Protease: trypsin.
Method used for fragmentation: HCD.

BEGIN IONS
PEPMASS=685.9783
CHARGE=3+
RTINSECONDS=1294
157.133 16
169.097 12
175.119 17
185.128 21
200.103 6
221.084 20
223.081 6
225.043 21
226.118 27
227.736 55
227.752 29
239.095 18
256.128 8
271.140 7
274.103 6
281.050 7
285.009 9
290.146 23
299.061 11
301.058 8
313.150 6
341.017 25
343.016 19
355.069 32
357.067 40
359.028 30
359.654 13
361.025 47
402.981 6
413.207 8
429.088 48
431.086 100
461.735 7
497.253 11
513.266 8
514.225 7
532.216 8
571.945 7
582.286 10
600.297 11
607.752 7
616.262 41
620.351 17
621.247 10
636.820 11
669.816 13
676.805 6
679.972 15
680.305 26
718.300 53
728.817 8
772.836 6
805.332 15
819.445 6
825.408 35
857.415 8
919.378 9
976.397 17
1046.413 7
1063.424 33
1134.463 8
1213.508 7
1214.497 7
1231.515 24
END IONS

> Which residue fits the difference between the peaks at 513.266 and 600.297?
Difference 87.031, in line with serine (S) (residue mass 87.032).

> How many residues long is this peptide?
Residues: 21.

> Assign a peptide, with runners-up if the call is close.
LAAGAESPQPASGNSPSEDDR
Confidence in the match: 99%

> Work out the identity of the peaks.
y(1) at 175.12; y(2) at 290.15; y(5) at 621.25; y(6) at 718.30; y(6)++ at 359.65; y(7) at 805.33; y(8) at 919.38; y(9) at 976.40; y(10) at 1063.42; y(10)++ at 532.22; y(11) at 1134.46; y(12) at 1231.52; y(12)++ at 616.26; y(14)++ at 728.82; b(2) at 185.13; b(6) at 513.27; b(7) at 600.30; b(9) at 825.41; y(12)-H2O at 1213.51; y(12)-NH3 at 1214.50; y(12)-NH3++ at 607.75; b(7)-H2O at 582.29; a(2) at 157.13; prec-H2O+++ at 679.97; int AAG at 200.10; int PAS at 256.13; int AAGA at 271.14; int SPQ at 313.15; int PASGNS at 514.23; prec-H2O+++ M+1 at 680.31

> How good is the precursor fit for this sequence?
Against the calculated m/z of 685.9786, the error is -0.5 ppm.

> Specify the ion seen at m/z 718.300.
Ion: y(6). m/z: 718.300. Corresponds to the last 6 residues (PSEDDR), charge 1+.